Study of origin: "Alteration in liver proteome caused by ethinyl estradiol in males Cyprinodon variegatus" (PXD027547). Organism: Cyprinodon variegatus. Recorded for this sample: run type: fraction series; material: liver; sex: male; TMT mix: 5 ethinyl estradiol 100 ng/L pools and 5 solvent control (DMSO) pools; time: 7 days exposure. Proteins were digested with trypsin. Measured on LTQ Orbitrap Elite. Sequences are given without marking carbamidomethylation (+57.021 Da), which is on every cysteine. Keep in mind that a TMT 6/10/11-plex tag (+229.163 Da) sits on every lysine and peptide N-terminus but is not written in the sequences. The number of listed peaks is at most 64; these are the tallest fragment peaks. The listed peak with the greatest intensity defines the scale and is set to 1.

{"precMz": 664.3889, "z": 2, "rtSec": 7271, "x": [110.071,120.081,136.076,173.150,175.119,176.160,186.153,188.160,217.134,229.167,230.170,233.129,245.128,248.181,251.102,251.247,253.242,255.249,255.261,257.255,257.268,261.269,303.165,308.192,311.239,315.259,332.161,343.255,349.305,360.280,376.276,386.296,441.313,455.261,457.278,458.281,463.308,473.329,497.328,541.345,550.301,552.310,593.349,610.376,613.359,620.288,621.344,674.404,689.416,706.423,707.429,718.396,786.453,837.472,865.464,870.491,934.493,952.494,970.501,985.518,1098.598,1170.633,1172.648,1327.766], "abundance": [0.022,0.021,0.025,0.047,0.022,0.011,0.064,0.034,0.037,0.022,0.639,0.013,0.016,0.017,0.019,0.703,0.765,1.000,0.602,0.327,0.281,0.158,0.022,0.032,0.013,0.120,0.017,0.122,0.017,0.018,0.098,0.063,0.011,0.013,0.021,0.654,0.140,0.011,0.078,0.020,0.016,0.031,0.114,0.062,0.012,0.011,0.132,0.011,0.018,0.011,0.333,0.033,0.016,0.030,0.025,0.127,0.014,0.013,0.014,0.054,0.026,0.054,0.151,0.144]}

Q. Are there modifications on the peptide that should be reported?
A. No modification to report.

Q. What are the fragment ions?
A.
b2: 458.28
intact tag: 230.17
y4: 707.43
precursor: 1327.77
y2: 463.31
b3: 621.34
y5: 870.49
b1: 343.26
a1: 315.26
a3: 593.35
y1: 376.28
y6: 985.52
a5: 837.47
Imm-Y: 136.08
b5: 865.46
y4-H2O: 689.42
int(LMS): 332.16
b6-H2O: 934.49
b6: 952.49

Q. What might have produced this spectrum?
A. LDYLMSK
Chance of being right: 0.95
Not ruled out: none

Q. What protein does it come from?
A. Ral GEF with PH domain and SH3 binding motif 2 (A0A3Q2DFC6), residues 186 to 192 (not unique: other genes encoding it, 3).

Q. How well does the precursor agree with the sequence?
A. From the calculated m/z, 664.3884, an error of +0.7 ppm follows.

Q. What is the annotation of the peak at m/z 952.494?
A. The signal at m/z 952.494 corresponds to b6, namely the first 6 residues (LDYLMS), charge 1+.